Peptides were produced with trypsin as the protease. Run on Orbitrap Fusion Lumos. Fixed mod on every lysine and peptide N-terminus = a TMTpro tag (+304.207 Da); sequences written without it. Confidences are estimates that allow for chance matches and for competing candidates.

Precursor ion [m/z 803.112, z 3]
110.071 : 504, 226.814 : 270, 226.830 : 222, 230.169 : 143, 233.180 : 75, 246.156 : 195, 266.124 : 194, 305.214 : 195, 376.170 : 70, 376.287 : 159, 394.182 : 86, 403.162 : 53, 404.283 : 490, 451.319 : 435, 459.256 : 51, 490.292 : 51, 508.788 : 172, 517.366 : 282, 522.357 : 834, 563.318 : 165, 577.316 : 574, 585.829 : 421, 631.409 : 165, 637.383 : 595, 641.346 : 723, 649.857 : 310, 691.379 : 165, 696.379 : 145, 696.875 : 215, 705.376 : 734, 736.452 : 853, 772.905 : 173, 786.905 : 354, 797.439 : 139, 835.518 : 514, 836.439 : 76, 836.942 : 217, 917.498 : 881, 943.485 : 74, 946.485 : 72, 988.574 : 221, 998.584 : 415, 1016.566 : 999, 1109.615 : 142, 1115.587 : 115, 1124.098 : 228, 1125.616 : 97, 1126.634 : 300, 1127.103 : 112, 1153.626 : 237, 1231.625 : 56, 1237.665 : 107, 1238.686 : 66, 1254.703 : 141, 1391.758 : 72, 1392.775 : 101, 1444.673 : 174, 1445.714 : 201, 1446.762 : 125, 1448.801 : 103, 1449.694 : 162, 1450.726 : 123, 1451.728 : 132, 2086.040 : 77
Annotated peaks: 451.319 (y1); 522.357 (y2); 637.383 (y3); 736.452 (y4); 835.518 (y5); 998.584 (y6); 1126.634 (y7); 1254.703 (y8); 1391.758 (y9); 696.379 (y9++); 404.283 (b1); 517.366 (b2); 631.409 (b3); 917.498 (b6); 1016.566 (b7); 1153.626 (b8); 577.316 (b8++); 641.346 (b9++); 705.376 (b10++); 786.905 (b11++); 836.439 (b12++); 943.485 (b14++); 1109.615 (y7-NH3); 1237.665 (y8-NH3); 376.287 (a1); 988.574 (a7); 797.439 (p-NH3+++); 266.124 (int. HQ); 394.182 (int. HQQ); 110.071 (imm(H)); 305.214 (intact tag); 696.875 (y9++ isotope)
Putative peptide: VINGDNVHQQYVVDAK (almost certain)
PTMs: only the fixed ones
Monoisotopic mass: 2406.3153 Da
Bonds covered: 13 of 15
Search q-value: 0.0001
Order not fixed by the main ion series: G4-N6